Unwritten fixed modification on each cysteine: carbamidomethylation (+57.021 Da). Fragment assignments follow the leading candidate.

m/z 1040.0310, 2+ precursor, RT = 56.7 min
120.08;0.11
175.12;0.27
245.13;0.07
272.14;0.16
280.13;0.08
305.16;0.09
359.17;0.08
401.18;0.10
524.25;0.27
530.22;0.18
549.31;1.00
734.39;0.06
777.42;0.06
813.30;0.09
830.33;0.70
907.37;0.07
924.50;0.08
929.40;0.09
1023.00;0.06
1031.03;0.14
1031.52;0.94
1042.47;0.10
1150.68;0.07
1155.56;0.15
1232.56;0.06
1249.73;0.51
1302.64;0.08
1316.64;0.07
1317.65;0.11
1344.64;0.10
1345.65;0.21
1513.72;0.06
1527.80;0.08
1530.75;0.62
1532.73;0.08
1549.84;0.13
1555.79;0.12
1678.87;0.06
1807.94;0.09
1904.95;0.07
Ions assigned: y1+ +R at 175.12 | y4+ +NIF at 549.31 | y6+ +ID at 777.42 | y7+ +F at 924.50 | y10+ +VLL at 1249.73 | y13+ +GQD at 1549.84 | y14+ +E at 1678.87 | b2+ +RD at 272.14 | b3+ +E at 401.18 | b4+ +E at 530.22 | b7+ +GQD at 830.33 | b8+ +V at 929.40 | b10+ +LL at 1155.56 | b11+ +F at 1302.64 | b13+ +ID at 1530.75 | b16+ +NIF at 1904.95 | y2-NH3+ at 305.16 | b7-NH3+ at 813.30 | b13-NH3+ at 1513.72 | prec-H2O++ at 1031.03 | prec-NH3++ at 1031.52 | imm F at 120.08
Likeliest peptide: RDEEGQDVLLFIDNIFR 99%
Chemical formula: C92H143N25O30 | Calculated mass: 2078.0433 Da | Error: +2.0 ppm | Bonds covered: 9 of 16 | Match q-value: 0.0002 | Taxon: Saccharomyces cerevisiae | Neutral mass: 2078.047 Da | Stretches of unproven order: R1-D2, G5-D7, I12-D13, N14-F16

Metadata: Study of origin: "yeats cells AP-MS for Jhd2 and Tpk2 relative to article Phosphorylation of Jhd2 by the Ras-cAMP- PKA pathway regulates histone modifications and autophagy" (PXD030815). Origin (species): Saccharomyces cerevisiae. Conditions of this sample: material: affinity-purified protein complexes from cell lysate; medium: YPD rich medium; time: grown to OD600 1.0; extract: anti-FLAG or IgG bead affinity purification, on-bead trypsin digest. The digest was prepared with trypsin. Acquired on Q Exactive HF with HCD.